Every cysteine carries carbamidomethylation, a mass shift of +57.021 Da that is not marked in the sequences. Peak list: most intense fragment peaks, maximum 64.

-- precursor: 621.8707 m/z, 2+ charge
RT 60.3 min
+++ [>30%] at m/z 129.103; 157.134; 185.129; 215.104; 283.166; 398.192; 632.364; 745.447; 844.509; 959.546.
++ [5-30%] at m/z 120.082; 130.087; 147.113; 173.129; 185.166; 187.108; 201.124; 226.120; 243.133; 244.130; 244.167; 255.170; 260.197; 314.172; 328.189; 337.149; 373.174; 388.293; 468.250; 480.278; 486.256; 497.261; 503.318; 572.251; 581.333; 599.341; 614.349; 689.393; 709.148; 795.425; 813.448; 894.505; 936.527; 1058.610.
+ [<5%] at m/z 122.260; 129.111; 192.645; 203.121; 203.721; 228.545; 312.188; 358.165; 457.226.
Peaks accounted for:
147.113 → y1 +K
260.197 → y2 +L
388.293 → y3 +K
503.318 → y4 +D
632.364 → y5 +E
745.447 → y6 +I
844.509 → y7 +V
959.546 → y8 +D
480.278 → y8++
1058.610 → y9 +V
185.129 → b2 +AL
129.103 → y1-H2O
130.087 → y1-NH3
614.349 → y5-H2O
157.134 → a2
187.108 → int. VD-CO
215.104 → int. VD
243.133 → int. IE
244.130 → int. DK
314.172 → int. VDV
328.189 → int. LVD
373.174 → int. EDK
486.256 → int. IEDK
Peptide call: ALVDVIEDKLK, toss-up, 50% / ALVDVLEDKLK, toss-up, 50%
The I/L forms fit the peaks equally well.
Precursor neutral mass: 1241.727 Da

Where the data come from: The analysed material came from Homo sapiens. Ion dissociation was performed by HCD.